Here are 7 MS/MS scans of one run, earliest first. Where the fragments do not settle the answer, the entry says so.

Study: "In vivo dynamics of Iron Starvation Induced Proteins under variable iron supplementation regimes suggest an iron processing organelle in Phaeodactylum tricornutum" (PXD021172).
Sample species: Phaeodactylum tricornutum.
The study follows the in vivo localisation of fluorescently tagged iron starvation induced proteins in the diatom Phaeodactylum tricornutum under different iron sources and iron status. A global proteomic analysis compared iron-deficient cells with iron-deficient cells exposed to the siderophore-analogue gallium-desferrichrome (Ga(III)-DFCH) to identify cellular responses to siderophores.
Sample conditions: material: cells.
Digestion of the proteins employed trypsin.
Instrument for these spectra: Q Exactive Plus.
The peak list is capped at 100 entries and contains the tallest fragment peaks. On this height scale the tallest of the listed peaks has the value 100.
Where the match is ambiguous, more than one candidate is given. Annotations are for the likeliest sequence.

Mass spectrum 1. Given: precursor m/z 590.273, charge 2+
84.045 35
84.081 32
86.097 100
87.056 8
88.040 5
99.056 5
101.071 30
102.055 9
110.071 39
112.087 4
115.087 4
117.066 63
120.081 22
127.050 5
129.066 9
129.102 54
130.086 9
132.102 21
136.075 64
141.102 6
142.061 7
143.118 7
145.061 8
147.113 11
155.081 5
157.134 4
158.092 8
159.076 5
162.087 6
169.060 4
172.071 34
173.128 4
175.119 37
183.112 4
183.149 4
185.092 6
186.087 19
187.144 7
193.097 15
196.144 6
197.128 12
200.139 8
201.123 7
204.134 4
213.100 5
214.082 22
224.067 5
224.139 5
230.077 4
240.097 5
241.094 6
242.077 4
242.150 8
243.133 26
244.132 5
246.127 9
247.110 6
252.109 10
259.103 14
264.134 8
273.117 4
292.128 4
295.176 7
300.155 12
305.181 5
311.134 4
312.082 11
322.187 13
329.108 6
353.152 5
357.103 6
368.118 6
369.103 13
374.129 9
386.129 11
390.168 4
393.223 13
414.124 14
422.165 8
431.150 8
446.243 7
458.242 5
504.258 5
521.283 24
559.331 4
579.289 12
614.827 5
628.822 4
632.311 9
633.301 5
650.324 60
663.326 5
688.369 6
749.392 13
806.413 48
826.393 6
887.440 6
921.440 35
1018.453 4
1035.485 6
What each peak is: 175.12 (y1), 322.19 (y2), 393.22 (y3), 521.28 (y4), 650.32 (y5), 749.39 (y6), 806.41 (y7), 921.44 (y8), 1035.49 (y9), 145.06 (b1), 259.10 (b2), 374.13 (b3), 431.15 (b4), 158.09 (y1-NH3), 504.26 (y4-NH3), 632.31 (y5-H2O), 633.30 (y5-NH3), 1018.45 (y9-NH3), 241.09 (b2-H2O), 242.08 (b2-NH3), 357.10 (b3-NH3), 414.12 (b4-NH3), 117.07 (a1), 84.05 (immonium E-H2O), 87.06 (immonium N), 88.04 (immonium D), 101.07 (immonium Q), 102.06 (immonium E), 112.09 (immonium R-NH3), 120.08 (immonium F)
Top hit: (+57.02)-SNDGVEQAFR
Confidence: high, 85%
Formula: C48H74N16O19 | Share of listed intensity explained: 40% | Bond coverage: 9 of 9 | Order not shown by the fragments: none

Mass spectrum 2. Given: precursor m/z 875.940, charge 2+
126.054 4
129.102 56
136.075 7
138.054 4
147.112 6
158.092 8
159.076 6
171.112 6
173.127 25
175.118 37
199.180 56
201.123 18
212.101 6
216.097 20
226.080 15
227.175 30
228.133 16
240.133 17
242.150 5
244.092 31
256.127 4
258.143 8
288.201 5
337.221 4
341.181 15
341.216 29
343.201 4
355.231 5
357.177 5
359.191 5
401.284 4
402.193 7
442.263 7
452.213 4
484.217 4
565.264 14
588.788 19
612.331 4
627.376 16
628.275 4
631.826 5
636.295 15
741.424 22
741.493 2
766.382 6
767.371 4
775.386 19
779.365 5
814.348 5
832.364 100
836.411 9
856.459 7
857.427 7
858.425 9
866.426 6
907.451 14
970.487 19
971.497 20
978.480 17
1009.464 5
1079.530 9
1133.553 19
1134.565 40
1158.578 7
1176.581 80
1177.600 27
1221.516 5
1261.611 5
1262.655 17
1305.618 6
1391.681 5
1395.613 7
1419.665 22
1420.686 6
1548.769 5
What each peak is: 175.12 (y1), 288.20 (y2), 401.28 (y3), 627.38 (y5), 741.42 (y6), 856.46 (y7), 971.50 (y8), 1134.57 (y9), 1262.66 (y10), 631.83 (y10^2+), 1391.68 (y11), 775.39 (y13^2+), 201.12 (b2), 258.14 (b3), 359.19 (b4), 1009.46 (b9), 158.09 (y1-NH3), 766.38 (y13-H2O^2+), 240.13 (b3-H2O), 341.18 (b4-H2O), 779.37 (b14-H2O^2+), 173.13 (a2), 866.43 (prec-H2O^2+), 136.08 (immonium Y)
Top hit: SLGTEKYN(+0.98)DNPELLR as its M+1 isotope
Confidence: low, 50%
Other contenders: SLGTEKYNDNPELLR as its M+2 isotope (low, 40%)
Source protein: 60S ribosomal protein L7a (PHATRDRAFT_23079, B7GA10)

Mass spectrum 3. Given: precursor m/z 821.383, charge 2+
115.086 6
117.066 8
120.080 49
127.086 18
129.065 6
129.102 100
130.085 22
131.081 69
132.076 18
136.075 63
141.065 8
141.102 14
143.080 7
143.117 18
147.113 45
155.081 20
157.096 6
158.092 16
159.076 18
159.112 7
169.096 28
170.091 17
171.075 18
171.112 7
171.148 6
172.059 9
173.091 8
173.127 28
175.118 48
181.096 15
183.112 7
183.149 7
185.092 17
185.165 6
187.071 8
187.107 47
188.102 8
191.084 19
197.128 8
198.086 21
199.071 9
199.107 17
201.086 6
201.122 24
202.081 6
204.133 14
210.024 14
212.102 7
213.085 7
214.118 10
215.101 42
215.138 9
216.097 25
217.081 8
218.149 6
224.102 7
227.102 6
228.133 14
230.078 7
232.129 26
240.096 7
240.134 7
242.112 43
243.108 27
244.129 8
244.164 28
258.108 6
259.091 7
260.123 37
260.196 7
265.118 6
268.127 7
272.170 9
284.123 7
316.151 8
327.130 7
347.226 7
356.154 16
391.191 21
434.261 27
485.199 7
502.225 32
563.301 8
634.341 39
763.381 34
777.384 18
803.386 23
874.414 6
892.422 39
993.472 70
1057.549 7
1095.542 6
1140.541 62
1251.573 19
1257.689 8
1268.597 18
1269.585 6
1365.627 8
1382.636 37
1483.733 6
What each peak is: 147.11 (y1), 260.20 (y2), 347.23 (y3), 434.26 (y4), 563.30 (y5), 634.34 (y6), 763.38 (y7), 892.42 (y8), 993.47 (y9), 1140.54 (y10), 1268.60 (y11), 1382.64 (y12), 159.08 (b1), 260.12 (b2), 502.23 (b4), 129.10 (y1-H2O), 130.09 (y1-NH3), 874.41 (y8-H2O), 1251.57 (y11-NH3), 1365.63 (y12-NH3), 242.11 (b2-H2O), 356.15 (b3-H2O), 485.20 (b4-NH3), 131.08 (a1), 232.13 (a2), 120.08 (immonium F)
Top hit: (+57.02)-TTNQFTEEAESSLK
Confidence: moderate, 75%

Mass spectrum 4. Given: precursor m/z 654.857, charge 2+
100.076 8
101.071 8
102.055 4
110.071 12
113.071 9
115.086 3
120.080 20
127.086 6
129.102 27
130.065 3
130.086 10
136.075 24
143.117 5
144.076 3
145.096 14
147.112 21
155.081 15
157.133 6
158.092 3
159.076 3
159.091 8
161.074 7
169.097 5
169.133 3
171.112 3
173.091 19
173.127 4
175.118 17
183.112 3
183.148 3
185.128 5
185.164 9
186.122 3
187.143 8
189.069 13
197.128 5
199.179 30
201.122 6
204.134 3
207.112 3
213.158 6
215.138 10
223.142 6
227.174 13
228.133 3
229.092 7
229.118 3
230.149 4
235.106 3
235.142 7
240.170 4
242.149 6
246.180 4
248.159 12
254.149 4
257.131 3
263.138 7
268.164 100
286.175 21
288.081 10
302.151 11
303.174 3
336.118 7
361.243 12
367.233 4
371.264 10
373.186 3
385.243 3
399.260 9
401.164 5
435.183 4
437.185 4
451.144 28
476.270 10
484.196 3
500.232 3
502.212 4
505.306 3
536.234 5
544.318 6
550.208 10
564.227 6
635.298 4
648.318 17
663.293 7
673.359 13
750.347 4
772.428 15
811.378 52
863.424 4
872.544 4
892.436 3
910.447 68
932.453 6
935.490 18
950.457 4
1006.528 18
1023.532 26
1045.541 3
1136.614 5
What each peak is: 147.11 (y1), 248.16 (y2), 361.24 (y3), 476.27 (y4), 648.32 (y5), 811.38 (y6), 910.45 (y7), 1023.53 (y8), 1136.61 (y9), 173.09 (b2), 286.18 (b3), 399.26 (b4), 129.10 (y1-H2O), 130.09 (y1-NH3), 230.15 (y2-H2O), 892.44 (y7-H2O), 155.08 (b2-H2O), 268.16 (b3-H2O), 145.10 (a2), 371.26 (a4), 185.16 (int(IV-CO)), 187.14 (int(TL-CO)), 197.13 (int(TL-H2O)), 199.18 (int(LI-CO)), 201.12 (int(DL-CO)), 213.16 (int(IV)), 215.14 (int(TL)), 227.17 (int(LI)), 229.12 (int(DL)), 235.14 (int(VY-CO)), 263.14 (int(VY)), 288.08 (int(D(+57.02)D)), 336.12 (int(YD(+57.02))), 401.16 (int(D(+57.02)DL)), 435.18 (int(VYD(+57.02))), 451.14 (int(YD(+57.02)D)), 502.21 (int(D(+57.02)DLT)), 550.21 (int(VYD(+57.02)D)), 564.23 (int(YD(+57.02)DL)), 136.08 (immonium Y)
Top hit: ATLIVYD(+57.02)DLTK
Confidence: moderate, 70%

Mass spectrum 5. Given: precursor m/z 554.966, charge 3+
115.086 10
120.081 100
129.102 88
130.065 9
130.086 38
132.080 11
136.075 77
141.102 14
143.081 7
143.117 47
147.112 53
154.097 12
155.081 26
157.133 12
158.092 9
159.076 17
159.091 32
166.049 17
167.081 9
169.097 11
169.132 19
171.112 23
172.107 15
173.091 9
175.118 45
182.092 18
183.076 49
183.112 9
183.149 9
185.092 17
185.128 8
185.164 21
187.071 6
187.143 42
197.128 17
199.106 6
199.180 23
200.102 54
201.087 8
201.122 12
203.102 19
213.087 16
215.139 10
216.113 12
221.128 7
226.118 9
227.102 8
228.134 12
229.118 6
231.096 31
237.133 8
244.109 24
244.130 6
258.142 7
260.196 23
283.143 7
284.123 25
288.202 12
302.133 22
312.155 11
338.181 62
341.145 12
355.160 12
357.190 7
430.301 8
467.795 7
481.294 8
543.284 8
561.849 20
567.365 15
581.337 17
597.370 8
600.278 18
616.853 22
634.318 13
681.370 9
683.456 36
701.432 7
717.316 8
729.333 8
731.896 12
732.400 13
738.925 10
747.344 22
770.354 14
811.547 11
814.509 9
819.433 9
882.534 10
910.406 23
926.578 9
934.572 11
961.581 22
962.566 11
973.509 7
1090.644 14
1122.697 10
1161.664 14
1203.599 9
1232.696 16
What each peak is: 147.11 (y1), 260.20 (y2), 187.14 (y3^2+), 430.30 (y4), 701.43 (y6), 814.51 (y7), 961.58 (y8), 481.29 (y8^2+), 1161.66 (y10), 581.34 (y10^2+), 1232.70 (y11), 616.85 (y11^2+), 681.37 (y12^2+), 731.90 (y13^2+), 200.10 (b2), 129.10 (y1-H2O), 130.09 (y1-NH3), 182.09 (b2-H2O), 183.08 (b2-NH3), 283.14 (b3-H2O), 284.12 (b3-NH3), 172.11 (a2), 302.13 (int(TEA)), 120.08 (immonium F), 732.40 (y13^2+ isotope)
Top hit: AQTEAAEFIRDGLLK as its M+1 isotope
Confidence: very high, 99%
Formula: C73H120N20O24 | Share of listed intensity explained: 37% | Bond coverage: 11 of 14 | Source protein: ABC1 atypical kinase-like domain-containing protein (PHATRDRAFT_bd474, B7S438) | Order not shown by the fragments: A1-Q2, A6-E7, R10-D11

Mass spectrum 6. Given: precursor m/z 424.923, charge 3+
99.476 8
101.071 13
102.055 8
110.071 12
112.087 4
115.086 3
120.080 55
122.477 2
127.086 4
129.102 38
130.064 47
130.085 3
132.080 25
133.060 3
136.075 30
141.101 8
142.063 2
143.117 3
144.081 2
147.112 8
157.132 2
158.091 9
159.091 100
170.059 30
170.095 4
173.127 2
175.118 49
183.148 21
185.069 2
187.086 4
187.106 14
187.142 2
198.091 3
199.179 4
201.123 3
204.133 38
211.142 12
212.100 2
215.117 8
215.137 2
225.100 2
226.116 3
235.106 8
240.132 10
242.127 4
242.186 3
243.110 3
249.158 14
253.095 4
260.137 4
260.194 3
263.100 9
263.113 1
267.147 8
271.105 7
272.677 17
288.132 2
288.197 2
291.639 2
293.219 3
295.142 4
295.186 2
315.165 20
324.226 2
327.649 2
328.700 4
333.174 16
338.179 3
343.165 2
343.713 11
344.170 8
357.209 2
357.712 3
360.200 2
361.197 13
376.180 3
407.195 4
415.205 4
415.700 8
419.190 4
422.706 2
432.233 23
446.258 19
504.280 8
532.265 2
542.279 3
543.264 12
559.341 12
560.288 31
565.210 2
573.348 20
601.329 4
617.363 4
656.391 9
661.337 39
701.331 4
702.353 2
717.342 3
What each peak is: 147.11 (y1), 333.17 (y2), 446.26 (y3), 559.34 (y4), 656.39 (y5), 328.70 (y5^2+), 242.19 (b2), 357.21 (b3), 504.28 (b4), 617.36 (b5), 357.71 (b6^2+), 129.10 (y1-H2O), 130.09 (y1-NH3), 315.17 (y2-H2O), 215.12 (y3-NH3^2+), 120.08 (immonium F)
Top hit: LKDFLPLLE(+57.02)K
Confidence: moderate, 70%

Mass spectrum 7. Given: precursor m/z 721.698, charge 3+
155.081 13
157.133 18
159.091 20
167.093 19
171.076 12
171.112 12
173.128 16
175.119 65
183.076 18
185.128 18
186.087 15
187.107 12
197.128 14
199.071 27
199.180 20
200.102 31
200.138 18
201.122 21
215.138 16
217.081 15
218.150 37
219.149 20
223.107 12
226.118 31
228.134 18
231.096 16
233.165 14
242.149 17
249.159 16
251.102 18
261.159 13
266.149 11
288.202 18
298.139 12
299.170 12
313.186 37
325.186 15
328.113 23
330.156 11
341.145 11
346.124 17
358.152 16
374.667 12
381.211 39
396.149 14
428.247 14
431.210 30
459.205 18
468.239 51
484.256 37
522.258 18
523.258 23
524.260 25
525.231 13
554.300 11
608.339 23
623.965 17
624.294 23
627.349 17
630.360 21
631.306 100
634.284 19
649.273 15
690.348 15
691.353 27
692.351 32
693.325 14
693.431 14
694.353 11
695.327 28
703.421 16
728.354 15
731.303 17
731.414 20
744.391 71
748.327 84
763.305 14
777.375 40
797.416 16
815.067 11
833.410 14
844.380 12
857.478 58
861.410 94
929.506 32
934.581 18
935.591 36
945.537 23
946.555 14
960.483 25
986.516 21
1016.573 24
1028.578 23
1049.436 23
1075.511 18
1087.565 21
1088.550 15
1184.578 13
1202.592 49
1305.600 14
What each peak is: 218.15 (y2), 381.21 (y3), 468.24 (y4), 631.31 (y5), 744.39 (y6), 857.48 (y7), 986.52 (y8), 1087.57 (y9), 1202.59 (y10), 634.28 (b5), 748.33 (b6), 374.67 (b6^2+), 861.41 (b7), 431.21 (b7^2+), 960.48 (b8), 1075.51 (b9), 1305.60 (b11), 200.14 (y2-H2O), 201.12 (y2-NH3), 1184.58 (y10-H2O), 313.19 (b3-CH4SO), 731.30 (b6-NH3), 797.42 (b7-CH4SO), 844.38 (b7-NH3), 328.11 (int(DTE-H2O)), 346.12 (int(DTE)), 459.21 (int(DTEL))
Top hit: KTM(+15.99)QENLVDTELIYSYAK as its M+1 isotope
Confidence: very high, 99%
Formula: C95H152N22O33S | Share of listed intensity explained: 40% | Bond coverage: 12 of 17 | Source protein: Clathrin heavy chain (CHC, B7G4Y3) | Order not shown by the fragments: K1-E5, A17-K18